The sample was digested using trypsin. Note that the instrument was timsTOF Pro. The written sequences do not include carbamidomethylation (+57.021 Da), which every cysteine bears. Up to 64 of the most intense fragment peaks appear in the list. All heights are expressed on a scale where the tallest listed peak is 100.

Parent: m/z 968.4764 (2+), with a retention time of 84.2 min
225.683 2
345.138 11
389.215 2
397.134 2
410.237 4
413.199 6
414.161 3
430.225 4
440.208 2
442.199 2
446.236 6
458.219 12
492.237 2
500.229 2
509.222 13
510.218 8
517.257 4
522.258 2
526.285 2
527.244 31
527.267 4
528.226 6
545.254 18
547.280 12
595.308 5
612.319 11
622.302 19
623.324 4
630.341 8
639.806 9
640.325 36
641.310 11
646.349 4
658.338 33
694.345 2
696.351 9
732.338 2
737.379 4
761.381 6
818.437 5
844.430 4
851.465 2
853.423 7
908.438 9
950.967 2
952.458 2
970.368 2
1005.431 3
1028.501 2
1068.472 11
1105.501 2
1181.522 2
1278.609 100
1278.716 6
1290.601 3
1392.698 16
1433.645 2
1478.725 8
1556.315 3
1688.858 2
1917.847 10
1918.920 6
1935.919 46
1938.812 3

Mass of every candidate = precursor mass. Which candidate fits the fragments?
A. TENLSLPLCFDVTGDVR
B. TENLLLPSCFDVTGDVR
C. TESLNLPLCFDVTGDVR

Choice A (TENLSLPLCFDVTGDVR). Match counts for b and y ions: 18 for A, 13 for B and 15 for C.

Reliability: 0.99
What each peak is:
- y11, 1278.609
- b6-H2O, 640.325
- b6, 658.338
- b5-H2O, 527.244
- b5, 545.254
- b4, 458.219
- y5, 547.280
- y9, 1068.472
- b6-NH3, 641.310
- b3, 345.138
- y8, 908.438
- y11++, 639.806
- y12++, 696.351
- y13, 1478.725
- a6, 630.341
- y15++, 853.423
- y7, 761.381
- y4, 446.236
- b5-NH3, 528.226
- a4, 430.225
- a5, 517.257
- b7-H2O, 737.379
- y6, 646.349
- y15-H2O++, 844.430
- b11, 1290.601
- b4-H2O, 440.208
- y3, 389.215
- PLCFDV internal, 732.338
- b9, 1028.501